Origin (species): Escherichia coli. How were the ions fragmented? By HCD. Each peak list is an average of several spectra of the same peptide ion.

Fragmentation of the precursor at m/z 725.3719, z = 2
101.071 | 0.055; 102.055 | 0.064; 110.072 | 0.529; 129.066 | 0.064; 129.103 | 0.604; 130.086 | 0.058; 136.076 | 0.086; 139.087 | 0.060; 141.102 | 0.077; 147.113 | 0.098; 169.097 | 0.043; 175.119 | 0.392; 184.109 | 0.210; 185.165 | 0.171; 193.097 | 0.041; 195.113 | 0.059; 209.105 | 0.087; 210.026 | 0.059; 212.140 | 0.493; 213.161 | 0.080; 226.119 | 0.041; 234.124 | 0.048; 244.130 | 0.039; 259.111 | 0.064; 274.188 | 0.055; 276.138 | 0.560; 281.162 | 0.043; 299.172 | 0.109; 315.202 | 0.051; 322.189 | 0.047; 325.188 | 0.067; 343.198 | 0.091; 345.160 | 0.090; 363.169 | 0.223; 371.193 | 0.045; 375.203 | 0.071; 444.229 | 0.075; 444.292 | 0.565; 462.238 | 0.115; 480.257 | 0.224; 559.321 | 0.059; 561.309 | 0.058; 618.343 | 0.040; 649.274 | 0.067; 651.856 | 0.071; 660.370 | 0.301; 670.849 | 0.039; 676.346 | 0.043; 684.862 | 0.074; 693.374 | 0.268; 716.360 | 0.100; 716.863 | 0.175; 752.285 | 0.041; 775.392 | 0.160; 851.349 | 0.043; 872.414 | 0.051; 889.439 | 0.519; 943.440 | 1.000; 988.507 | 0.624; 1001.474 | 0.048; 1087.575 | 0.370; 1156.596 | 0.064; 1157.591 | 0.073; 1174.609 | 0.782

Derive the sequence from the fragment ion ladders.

The precursor at m/z 725.3719, charge 2+, has a neutral mass of 1448.729 Da.

Beginning at water plus a proton (19.018), read the y ions from the C-terminus:
y1 175.119: +156.101 = R
y2 274.188: +99.069 = V
y4 444.292: +170.104 = a gap consistent with A + V, or G + L/I
y5 559.321: +115.029 = D
y6 660.370: +101.049 = T
y7 775.392: +115.022 = D
y8 889.439: +114.047 = N
y9 988.507: +99.068 = V
y10 1087.575: +99.068 = V
y11 1174.609: +87.034 = S
Delta mass, final y ion to intact peptide (MH+): 275.13 = a gap consistent with F + Q, or K + M(+15.99)

b ladder, starting at 1.007 for a proton, read from the N-terminus:
b2 276.138: +275.131 = a gap consistent with F + Q, or K + M(+15.99)
b3 363.169: +87.031 = S
b4 462.238: +99.069 = V
b5 561.309: +99.071 = V

The steps fix [275.131 Da]SVVNDTD[170.104 Da]VR, where a mass stands for residues that they leave open.

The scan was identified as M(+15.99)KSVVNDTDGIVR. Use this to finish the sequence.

- M(+15.99)K: calculated 275.130, observed 275.131
- GI: calculated 170.106, observed 170.104
Total: 1448.729 Da calculated, 1448.729 Da from the precursor.

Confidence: very high
Labelled peaks: 175.119 (y1+), 274.188 (y2+), 444.292 (y4+), 559.321 (y5+), 660.370 (y6+), 775.392 (y7+), 889.439 (y8+), 988.507 (y9+), 1087.575 (y10+), 1174.609 (y11+), 651.856 (y12++), 276.138 (b2+), 363.169 (b3+), 462.238 (b4+), 561.309 (b5+), 872.414 (y8-NH3+), 1156.596 (y11-H2O+), 1157.591 (y11-NH3+), 212.140 (b2-CH4SO+), 259.111 (b2-NH3+), 299.172 (b3-CH4SO+), 345.160 (b3-H2O+), 444.229 (b4-H2O+), 693.374 (parent-CH4SO++), 716.863 (parent-NH3++), 185.165 (internal IV-CO), 213.161 (internal IV), 315.202 (internal KSV)